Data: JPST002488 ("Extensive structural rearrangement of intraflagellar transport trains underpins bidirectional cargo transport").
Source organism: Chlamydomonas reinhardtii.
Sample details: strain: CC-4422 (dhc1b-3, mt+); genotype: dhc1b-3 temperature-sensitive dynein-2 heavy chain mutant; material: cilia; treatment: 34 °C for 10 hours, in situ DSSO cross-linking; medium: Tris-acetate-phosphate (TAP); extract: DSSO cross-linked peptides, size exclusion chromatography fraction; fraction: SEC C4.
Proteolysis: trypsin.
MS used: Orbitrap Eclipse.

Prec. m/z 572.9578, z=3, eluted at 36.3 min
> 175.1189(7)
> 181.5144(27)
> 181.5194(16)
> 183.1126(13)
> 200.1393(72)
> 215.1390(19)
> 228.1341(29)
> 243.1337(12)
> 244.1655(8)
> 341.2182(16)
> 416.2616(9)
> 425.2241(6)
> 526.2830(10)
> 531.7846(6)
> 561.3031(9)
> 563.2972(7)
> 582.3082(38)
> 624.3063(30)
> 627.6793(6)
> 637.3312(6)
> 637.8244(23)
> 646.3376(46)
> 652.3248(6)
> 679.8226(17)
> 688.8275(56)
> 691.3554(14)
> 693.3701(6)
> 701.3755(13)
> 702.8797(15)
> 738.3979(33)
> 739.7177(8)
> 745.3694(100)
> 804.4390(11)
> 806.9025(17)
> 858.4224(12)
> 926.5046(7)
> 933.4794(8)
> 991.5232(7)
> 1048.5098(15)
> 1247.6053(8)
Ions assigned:
mz,ion
175.12,y1 +R
563.30,y4 +EMK
691.36,y5 +Q
804.44,y6 +I
933.48,y7 +E
1048.51,y8 +D
1247.61,y10 +AQ
624.31,y10^2
688.83,y11^2 +E
745.37,y12^2 +I
228.13,b2 +NL
341.22,b3 +I
679.82,y11-18^2
652.32,b6-17
200.14,a2
215.14,internal IE-28
243.13,internal IE
Sequence: NLIEAQDEIQEMKR
Reliability: 0.99
Mods: none
Elemental formula: C71H121N21O26S
Calculated monoisotopic mass: 1715.8512 Da
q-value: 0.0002
Stretches of unproven order: N1-L2, A5-Q6, E11-K13